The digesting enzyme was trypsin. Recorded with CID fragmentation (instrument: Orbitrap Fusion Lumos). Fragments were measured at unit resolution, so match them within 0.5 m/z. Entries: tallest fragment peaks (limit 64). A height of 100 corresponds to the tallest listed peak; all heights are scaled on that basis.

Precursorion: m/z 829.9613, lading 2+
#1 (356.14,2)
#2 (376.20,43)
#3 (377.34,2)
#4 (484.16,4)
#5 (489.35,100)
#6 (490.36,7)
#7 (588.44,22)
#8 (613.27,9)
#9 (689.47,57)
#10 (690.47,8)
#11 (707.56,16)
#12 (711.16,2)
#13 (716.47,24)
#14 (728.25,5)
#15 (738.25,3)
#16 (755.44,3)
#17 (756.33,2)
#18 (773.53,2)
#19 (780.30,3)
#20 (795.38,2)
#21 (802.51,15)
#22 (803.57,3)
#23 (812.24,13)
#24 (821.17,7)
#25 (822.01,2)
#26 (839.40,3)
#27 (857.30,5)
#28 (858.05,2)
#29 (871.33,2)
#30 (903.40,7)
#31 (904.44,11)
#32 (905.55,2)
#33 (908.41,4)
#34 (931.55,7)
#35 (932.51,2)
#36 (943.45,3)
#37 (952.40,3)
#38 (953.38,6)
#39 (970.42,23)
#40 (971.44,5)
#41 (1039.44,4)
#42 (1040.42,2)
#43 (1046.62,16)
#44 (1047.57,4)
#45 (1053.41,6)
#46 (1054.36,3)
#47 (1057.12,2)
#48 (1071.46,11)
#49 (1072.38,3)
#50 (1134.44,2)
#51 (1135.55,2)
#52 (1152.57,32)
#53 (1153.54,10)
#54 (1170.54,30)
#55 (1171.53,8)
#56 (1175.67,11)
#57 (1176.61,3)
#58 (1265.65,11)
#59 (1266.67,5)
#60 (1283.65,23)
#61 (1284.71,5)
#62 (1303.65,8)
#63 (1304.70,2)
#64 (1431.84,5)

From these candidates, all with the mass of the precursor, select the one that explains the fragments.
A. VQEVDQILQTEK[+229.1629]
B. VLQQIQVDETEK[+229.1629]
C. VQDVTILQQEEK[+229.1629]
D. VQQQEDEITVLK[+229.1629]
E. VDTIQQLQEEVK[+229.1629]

Answer: D

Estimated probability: 99%
Identified fragments:
356.14: b3
376.20: y1
377.34: y1 isotope
484.16: b4
489.35: y2
490.36: y2 isotope
588.44: y3
613.27: b5
689.47: y4
690.47: y4 isotope
707.56: y10-18^2+
716.47: y10^2+
728.25: b6
802.51: y5
803.57: y5 isotope
839.40: b7-18
857.30: b7
931.55: y6
932.51: y6 isotope
952.40: b8-18
953.38: b8-17
970.42: b8
971.44: b8 isotope
1046.62: y7
1047.57: y7 isotope
1053.41: b9-18
1071.46: b9
1072.38: b9 isotope
1152.57: b10-18
1170.54: b10
1171.53: b10 isotope
1175.67: y8
1176.61: y8 isotope
1265.65: b11-18
1283.65: b11
1284.71: b11 isotope
1303.65: y9
1304.70: y9 isotope
1431.84: y10